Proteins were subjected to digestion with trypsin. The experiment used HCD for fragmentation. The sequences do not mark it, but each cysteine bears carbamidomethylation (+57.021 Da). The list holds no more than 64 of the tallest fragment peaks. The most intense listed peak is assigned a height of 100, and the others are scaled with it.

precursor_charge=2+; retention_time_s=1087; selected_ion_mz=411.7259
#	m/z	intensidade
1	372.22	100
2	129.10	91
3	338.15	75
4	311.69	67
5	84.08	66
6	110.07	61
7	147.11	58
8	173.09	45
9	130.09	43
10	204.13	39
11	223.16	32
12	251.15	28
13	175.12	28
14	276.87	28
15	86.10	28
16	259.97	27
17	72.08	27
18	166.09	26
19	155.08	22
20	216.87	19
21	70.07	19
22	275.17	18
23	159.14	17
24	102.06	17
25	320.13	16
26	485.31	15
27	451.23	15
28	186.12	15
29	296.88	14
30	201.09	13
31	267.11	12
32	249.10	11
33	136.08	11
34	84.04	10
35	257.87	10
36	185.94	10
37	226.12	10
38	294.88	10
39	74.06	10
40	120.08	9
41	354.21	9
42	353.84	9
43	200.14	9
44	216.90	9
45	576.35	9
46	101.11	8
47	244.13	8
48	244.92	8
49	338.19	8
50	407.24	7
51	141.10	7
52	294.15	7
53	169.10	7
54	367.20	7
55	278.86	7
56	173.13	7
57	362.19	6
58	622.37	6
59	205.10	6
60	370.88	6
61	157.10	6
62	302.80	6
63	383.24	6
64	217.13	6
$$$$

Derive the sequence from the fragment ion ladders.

The precursor, m/z 411.7259 with charge state 2+, has neutral mass 821.437 Da.

Take water plus a proton (19.018) as the start and read the y series from the C-terminus:
y1 147.11: +128.09 = K
y2 204.13: +57.02 = G
y3 275.17: +71.04 = A
y4 372.22: +97.05 = P
y5 485.31: +113.09 = L/I
y6 622.37: +137.06 = H
Last y ion to MH+: 200.07 = a gap that may be A + E (this step gives no order)

From a start of one proton (1.007), the b ions read from the N-terminal end:
b2 201.09: +200.08 = a gap that may be A + E (this step gives no order)
b3 338.15: +137.06 = H
b4 451.23: +113.08 = L/I

That gives <200.08>HLPAGK; these steps do not settle the rest. L stands for leucine or isoleucine, which have the same mass.

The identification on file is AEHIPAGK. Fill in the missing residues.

200.08 = AE (calculated 200.080)
Whole peptide: calculated 821.440 Da, measured 821.437.

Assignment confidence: 0.99
Assignments: 372.22 y4, 129.10 y1-H2O, 338.15 b3, 311.69 y6²⁺, 84.08 immonium K-NH3, 110.07 immonium H, 147.11 y1, 173.09 a2, 130.09 y1-NH3, 204.13 y2, 223.16 internal HI-CO, 251.15 internal HI, 86.10 immonium L/I, 70.07 immonium P, 275.17 y3, 102.06 immonium E, 320.13 b3-H2O, 485.31 y5, 451.23 b4, 186.12 y2-H2O, 201.09 b2, 267.11 internal EH, 249.10 internal EH-H2O, 84.04 immonium E-H2O, 226.12 b4²⁺, 354.21 y4-H2O, 101.11 immonium K, 141.10 internal PA-CO, 169.10 internal PA, 367.20 y7-H2O²⁺, 622.37 y6